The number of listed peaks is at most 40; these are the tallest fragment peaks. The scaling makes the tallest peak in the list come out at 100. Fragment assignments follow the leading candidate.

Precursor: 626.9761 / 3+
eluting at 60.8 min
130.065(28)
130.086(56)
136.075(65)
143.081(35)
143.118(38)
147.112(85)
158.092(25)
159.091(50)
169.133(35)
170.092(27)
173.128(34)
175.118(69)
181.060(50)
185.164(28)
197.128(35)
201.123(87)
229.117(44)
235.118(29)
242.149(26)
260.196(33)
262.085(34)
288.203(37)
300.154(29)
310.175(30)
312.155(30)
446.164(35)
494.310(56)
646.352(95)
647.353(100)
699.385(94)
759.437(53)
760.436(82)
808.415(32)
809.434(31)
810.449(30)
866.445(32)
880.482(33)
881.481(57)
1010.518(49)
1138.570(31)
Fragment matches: 130.086 [y(1)-17], 147.112 [y(1)], 159.091 [Imm-W], 260.196 [y(2)], 494.310 [y(4)], 866.445 [y(7)]
First choice: NGPSIM[Oxidation]PGGSVDAWPHIK (tentative, 60%); else another sequence or form (tentative, 40%)
Observed mass: 1877.906 Da

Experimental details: Species: Phaeocystis antarctica. Digestion enzyme: trypsin. Tandem mass spectra were obtained on Q Exactive.